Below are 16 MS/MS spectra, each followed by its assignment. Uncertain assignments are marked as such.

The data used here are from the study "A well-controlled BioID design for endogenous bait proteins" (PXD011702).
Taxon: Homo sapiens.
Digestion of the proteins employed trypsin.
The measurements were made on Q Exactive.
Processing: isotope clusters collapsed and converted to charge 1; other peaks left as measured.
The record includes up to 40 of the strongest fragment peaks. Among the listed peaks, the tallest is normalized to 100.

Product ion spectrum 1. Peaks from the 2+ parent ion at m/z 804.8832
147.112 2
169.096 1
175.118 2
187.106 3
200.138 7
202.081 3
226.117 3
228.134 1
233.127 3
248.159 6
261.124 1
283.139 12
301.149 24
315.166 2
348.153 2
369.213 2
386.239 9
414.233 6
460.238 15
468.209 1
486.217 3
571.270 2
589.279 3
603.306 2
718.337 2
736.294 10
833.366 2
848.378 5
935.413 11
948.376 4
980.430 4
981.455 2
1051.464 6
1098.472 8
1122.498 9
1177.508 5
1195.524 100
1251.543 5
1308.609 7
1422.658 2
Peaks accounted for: y_1 = 147.11 | y_2 = 248.16 | y_4 = 460.24 | y_5 = 589.28 | y_7 = 848.38 | y_8 = 935.41 | y_8++ = 468.21 | y_9 = 1098.47 | y_10 = 1195.52 | y_11 = 1308.61 | y_12 = 1422.66 | b_2 = 187.11 | b_3 = 301.15 | b_4 = 414.23 | y_5-H2O = 571.27 | y_10-H2O = 1177.51 | b_2-H2O = 169.10 | b_3-H2O = 283.14 | a_4 = 386.24 | internal NL-CO = 200.14 | internal SN = 202.08 | internal NL = 228.13 | internal PY-CO = 233.13 | internal PY = 261.12 | internal SNL = 315.17 | internal PYS = 348.15 | internal PYSMQE = 736.29
Proposed peptide: VSNLPYSMQEPDTK, secure, 99%
Mods: none
Taxon: Homo sapiens

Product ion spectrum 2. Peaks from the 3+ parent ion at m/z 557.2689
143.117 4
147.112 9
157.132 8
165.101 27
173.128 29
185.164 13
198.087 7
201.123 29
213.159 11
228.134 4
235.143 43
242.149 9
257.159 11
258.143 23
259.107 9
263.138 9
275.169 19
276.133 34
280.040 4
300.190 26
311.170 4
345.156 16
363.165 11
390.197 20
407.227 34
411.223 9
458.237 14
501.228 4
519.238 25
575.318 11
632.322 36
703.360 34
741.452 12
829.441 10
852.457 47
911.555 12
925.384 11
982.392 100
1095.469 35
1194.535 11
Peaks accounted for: y_1 = 147.11 | y_2 = 275.17 | y_3 = 390.20 | y_4 = 519.24 | y_5 = 632.32 | y_6 = 703.36 | y_8 = 982.39 | y_9 = 1095.47 | y_10 = 1194.54 | b_2 = 276.13 | b_3 = 363.17 | b_5 = 575.32 | y_2-H2O = 257.16 | y_2-NH3 = 258.14 | y_4-H2O = 501.23 | b_2-NH3 = 259.11 | b_3-H2O = 345.16 | b_4-H2O = 458.24 | internal SI-CO = 173.13 | internal IV-CO = 185.16 | internal SI = 201.12 | internal IV = 213.16 | internal GC[+119.0041] = 280.04 | internal SIV = 300.19
Proposed peptide: FQSIVIGC[+119.0041]ALEDQK, probable, 90%
Mods: cysteinylation on C8
Taxon: Homo sapiens

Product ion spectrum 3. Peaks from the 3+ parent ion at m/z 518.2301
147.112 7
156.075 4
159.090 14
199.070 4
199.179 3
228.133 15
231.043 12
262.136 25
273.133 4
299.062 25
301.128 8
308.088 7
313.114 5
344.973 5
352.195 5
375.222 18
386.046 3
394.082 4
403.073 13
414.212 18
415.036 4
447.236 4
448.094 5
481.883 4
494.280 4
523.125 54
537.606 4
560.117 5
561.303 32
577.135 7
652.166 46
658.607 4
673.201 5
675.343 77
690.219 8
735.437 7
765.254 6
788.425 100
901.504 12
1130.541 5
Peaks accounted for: y_1 = 147.11 | y_2 = 262.14 | y_3 = 375.22 | y_4 = 561.30 | y_5 = 675.34 | y_6 = 788.43 | y_7 = 901.50 | b_2 = 523.13 | b_3 = 652.17 | b_4 = 765.25 | internal IN = 228.13 | internal NW-CO = 273.13 | internal NW = 301.13 | internal INW = 414.21 | imm W = 159.09
Proposed peptide: C[+305.0682]NEIINWLDK, probable, 85%
Mods: glutathionylation on C1
Taxon: Homo sapiens

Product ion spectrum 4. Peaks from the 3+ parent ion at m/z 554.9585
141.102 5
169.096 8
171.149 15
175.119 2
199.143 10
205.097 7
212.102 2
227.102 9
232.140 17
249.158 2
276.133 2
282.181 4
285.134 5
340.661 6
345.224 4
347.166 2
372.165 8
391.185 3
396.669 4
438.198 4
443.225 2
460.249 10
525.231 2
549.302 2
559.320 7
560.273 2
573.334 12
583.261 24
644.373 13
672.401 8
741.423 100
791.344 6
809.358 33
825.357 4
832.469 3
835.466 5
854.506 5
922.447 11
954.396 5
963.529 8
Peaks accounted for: y_1 = 175.12 | y_2 = 232.14 | y_3 = 347.17 | y_4 = 460.25 | y_5 = 573.33 | y_6 = 644.37 | y_7 = 741.42 | y_8 = 854.51 | b_2 = 285.13 | b_3 = 372.17 | b_5 = 583.26 | b_6++ = 340.66 | b_7 = 809.36 | b_8 = 922.45 | y_4-NH3 = 443.23 | b_7-H2O = 791.34 | b_7-NH3++ = 396.67 | internal PA-CO = 141.10 | internal PA = 169.10 | internal PN = 212.10 | internal PE = 227.10 | internal IPA = 282.18 | internal PNPE = 438.20
Proposed peptide: FHSPNPEIPALLDGR, secure, 99%
Mods: none
Taxon: Homo sapiens

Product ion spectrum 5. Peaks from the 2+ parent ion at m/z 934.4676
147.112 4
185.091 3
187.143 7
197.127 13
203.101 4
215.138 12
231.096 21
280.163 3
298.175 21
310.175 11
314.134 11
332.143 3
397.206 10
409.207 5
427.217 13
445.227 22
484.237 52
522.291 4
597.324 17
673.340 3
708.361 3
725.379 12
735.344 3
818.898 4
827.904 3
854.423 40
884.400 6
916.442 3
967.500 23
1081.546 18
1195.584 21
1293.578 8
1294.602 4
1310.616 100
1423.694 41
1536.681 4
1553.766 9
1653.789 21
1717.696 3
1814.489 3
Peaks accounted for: y_1 = 147.11 | y_2 = 310.18 | y_3 = 397.21 | y_4 = 484.24 | y_5 = 597.32 | y_6 = 725.38 | y_7 = 854.42 | y_8 = 967.50 | y_9 = 1081.55 | y_10 = 1195.58 | y_11 = 1310.62 | y_12 = 1423.69 | y_14 = 1653.79 | b_2 = 215.14 | b_4 = 445.23 | b_6 = 673.34 | y_11-NH3 = 1293.58 | b_2-H2O = 197.13 | b_3-H2O = 298.18 | b_4-H2O = 427.22 | b_8-NH3 = 884.40 | a_2 = 187.14 | internal TT-H2O = 185.09 | internal TT = 203.10 | internal TE = 231.10 | internal TTE-H2O = 314.13 | internal TTE = 332.14
Proposed peptide: LTTEIDNNIEQISSYK, secure, 99%
Mods: none
Taxon: Homo sapiens

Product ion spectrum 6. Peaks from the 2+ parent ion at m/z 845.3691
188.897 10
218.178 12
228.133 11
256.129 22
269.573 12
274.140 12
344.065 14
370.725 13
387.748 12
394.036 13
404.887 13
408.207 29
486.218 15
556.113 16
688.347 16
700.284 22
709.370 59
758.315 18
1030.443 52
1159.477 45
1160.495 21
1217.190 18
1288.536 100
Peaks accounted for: y_4 = 408.21 | y_7 = 709.37 | y_9 = 1030.44 | y_10 = 1159.48 | y_11 = 1288.54 | b_3 = 274.14 | y_12-NH3++ = 700.28 | b_3-H2O = 256.13 | internal VQ = 228.13 | internal VQEE = 486.22
Proposed peptide: SSVQEEC[+119.0041]VSTISSSK, uncertain, 40%

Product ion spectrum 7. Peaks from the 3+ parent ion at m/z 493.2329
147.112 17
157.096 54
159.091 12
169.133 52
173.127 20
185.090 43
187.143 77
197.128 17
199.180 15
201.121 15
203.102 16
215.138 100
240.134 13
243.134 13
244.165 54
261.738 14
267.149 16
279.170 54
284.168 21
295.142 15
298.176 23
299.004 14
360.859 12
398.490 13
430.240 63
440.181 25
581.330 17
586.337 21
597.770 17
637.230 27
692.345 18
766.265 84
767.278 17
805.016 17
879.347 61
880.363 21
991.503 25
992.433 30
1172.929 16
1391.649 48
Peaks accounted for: y_1 = 147.11 | y_2 = 284.17 | y_4 = 637.23 | y_5 = 766.27 | y_6 = 879.35 | y_6++ = 440.18 | y_7 = 992.43 | y_9++ = 597.77 | b_2 = 185.09 | y_2-NH3 = 267.15 | b_6-H2O = 581.33 | a_2 = 157.10 | internal PVT = 298.18
Proposed peptide: SPVTTLLEC[+119.0041]MHK, probable, 85%
Mods: cysteinylation on C9
Taxon: Homo sapiens

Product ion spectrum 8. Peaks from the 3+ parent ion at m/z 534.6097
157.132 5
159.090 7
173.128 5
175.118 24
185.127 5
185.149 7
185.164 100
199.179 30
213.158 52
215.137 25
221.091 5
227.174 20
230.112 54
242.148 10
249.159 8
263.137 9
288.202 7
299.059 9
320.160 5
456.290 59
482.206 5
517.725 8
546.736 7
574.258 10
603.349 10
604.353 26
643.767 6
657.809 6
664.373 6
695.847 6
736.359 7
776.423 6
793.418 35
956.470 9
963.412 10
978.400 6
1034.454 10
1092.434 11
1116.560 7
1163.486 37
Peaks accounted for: y_1 = 175.12 | y_2 = 288.20 | y_4 = 456.29 | y_6 = 978.40 | y_8 = 1163.49 | b_2 = 213.16 | y_11-NH3++ = 736.36 | a_2 = 185.16 | internal LA-CO = 157.13 | internal LA = 185.13 | internal IL-CO = 199.18 | internal IL = 227.17
Proposed peptide: LVILANNC[+305.0682]PALR, probable, 90%
Mods: glutathionylation on C8
Taxon: Homo sapiens

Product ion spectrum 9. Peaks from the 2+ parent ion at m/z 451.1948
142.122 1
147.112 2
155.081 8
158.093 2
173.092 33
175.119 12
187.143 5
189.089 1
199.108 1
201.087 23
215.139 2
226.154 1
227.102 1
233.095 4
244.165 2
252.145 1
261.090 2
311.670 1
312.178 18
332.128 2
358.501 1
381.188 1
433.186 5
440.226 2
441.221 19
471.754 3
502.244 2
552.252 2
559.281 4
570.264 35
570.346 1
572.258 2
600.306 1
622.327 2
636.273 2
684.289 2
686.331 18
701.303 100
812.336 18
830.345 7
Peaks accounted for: y_1 = 175.12 | y_2 = 312.18 | y_3 = 441.22 | y_4 = 570.26 | y_5 = 701.30 | y_6 = 830.35 | b_2 = 201.09 | b_3 = 332.13 | y_1-NH3 = 158.09 | y_4-H2O = 552.25 | y_6-H2O = 812.34 | a_2 = 173.09 | internal EM-CO = 233.10 | internal EM = 261.09
Proposed peptide: AEMEEHR, secure, 99%
Mods: none
Taxon: Homo sapiens

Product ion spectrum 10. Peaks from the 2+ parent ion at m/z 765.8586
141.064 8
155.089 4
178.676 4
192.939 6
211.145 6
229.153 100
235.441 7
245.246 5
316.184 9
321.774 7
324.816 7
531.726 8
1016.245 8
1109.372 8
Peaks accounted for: y_2 = 229.15 | y_3 = 316.18 | y_2-H2O = 211.15
Proposed peptide: ATENDIYNFFSPL, uncertain, 60%

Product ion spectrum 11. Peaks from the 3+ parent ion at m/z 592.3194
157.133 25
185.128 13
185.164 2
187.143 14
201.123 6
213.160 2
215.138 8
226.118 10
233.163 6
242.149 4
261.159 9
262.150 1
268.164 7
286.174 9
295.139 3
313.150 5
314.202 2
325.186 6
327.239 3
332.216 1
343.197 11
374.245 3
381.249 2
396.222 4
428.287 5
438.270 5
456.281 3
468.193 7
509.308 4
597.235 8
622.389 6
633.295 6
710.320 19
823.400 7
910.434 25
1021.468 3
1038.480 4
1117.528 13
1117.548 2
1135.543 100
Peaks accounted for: y_3 = 468.19 | y_4 = 597.24 | y_5 = 710.32 | y_6 = 823.40 | y_7 = 910.43 | y_9 = 1135.54 | b_2 = 185.13 | b_3 = 286.17 | y_8-NH3 = 1021.47 | y_9-H2O = 1117.53 | b_3-H2O = 268.16 | b_4-H2O = 381.25 | b_6-H2O = 509.31 | b_7-H2O = 622.39 | a_2 = 157.13 | internal IT-CO = 187.14 | internal SI = 201.12 | internal IT = 215.14 | internal PQ = 226.12 | internal IAG = 242.15 | internal PQS-H2O = 295.14 | internal PQS = 313.15 | internal TIAG = 343.20 | internal GIPQ = 396.22
Proposed peptide: AITIAGIPQSIIEC[+119.0041]VK, probable, 85%
Mods: cysteinylation on C14
Taxon: Homo sapiens

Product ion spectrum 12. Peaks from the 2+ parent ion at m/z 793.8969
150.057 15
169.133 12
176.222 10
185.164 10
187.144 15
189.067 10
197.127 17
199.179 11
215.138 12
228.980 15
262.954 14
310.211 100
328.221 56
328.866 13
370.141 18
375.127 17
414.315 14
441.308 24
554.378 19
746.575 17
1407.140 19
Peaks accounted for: y_1 = 150.06 | y_3 = 370.14 | b_2 = 215.14 | b_3 = 328.22 | b_4 = 441.31 | y_2-H2O = 189.07 | b_2-H2O = 197.13 | b_3-H2O = 310.21 | a_2 = 187.14
Proposed peptide: ITLIIGGSYGAGNYGM, probable, 90%
Mods: none
Taxon: Homo sapiens

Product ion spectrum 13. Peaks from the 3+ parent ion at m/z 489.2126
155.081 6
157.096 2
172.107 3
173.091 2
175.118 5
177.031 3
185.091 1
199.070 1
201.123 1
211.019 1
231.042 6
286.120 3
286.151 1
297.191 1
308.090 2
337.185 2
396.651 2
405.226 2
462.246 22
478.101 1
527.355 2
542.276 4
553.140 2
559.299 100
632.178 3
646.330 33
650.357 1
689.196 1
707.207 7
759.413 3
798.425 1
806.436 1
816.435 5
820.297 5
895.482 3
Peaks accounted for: y_1 = 175.12 | y_3 = 405.23 | y_4 = 462.25 | y_5 = 559.30 | y_6 = 646.33 | y_7 = 759.41 | y_8 = 816.44 | b_3 = 553.14 | b_5 = 707.21 | b_6 = 820.30 | y_5-NH3 = 542.28 | y_8-H2O = 798.43 | y_9-H2O = 895.48 | b_2-H2O = 478.10 | b_4-H2O = 632.18 | b_5-H2O = 689.20 | internal GP = 155.08 | internal SP-CO = 157.10 | internal SP = 185.09 | internal LS = 201.12 | internal PGM = 286.12
Proposed peptide: C[+305.0682]SGPGLSPGMVR, probable, 85%
Mods: glutathionylation on C1
Taxon: Homo sapiens

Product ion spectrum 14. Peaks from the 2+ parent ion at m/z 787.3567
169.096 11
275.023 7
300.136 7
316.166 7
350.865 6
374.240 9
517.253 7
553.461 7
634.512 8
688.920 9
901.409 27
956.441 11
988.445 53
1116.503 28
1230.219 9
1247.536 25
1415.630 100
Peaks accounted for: y_8 = 901.41 | y_9 = 988.45 | y_10 = 1116.50 | y_11 = 1247.54 | y_13 = 1415.63 | internal AP = 169.10 | internal PAM = 300.14
Proposed peptide: SAPAMQSSGSFNYAR, probable, 90%
Mods: none
Taxon: Homo sapiens

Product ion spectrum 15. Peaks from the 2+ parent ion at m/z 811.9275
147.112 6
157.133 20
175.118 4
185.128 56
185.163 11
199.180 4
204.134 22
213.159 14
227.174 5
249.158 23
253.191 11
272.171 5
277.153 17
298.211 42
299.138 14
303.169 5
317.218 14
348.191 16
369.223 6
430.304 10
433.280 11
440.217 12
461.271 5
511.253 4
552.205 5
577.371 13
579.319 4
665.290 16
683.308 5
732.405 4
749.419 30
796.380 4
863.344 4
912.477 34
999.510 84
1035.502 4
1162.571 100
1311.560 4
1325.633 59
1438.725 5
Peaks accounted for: y_1 = 147.11 | y_2 = 204.13 | y_3 = 317.22 | y_4 = 430.30 | y_5 = 577.37 | y_7 = 749.42 | y_8 = 912.48 | y_9 = 999.51 | y_10 = 1162.57 | y_11 = 1325.63 | y_12 = 1438.73 | b_2 = 185.13 | b_3 = 298.21 | b_4 = 461.27 | a_2 = 157.13 | a_4 = 433.28 | internal LL-CO = 199.18 | internal LL = 227.17 | internal IY-CO = 249.16 | internal IY = 277.15 | internal AIY = 348.19 | internal IYY = 440.22 | internal AIYY = 511.25
Proposed peptide: LAIYYSYGDFLLGK, secure, 99%
Mods: none
Taxon: Homo sapiens

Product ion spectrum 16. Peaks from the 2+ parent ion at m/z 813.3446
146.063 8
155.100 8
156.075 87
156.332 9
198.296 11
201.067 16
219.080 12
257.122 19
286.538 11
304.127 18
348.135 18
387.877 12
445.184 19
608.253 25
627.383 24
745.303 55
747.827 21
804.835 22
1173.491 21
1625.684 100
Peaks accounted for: y_1 = 156.08 | y_2 = 257.12 | y_4 = 445.18 | y_5 = 608.25 | y_6 = 745.30 | y_10 = 1173.49 | y_13++ = 747.83 | b_2 = 219.08 | b_2-H2O = 201.07 | b_3-H2O = 348.14 | parent-NH3++ = 804.84 | parent = 1625.68
Proposed peptide: MSFSSNLNHYGMTH, secure, 99%
Mods: none
Taxon: Homo sapiens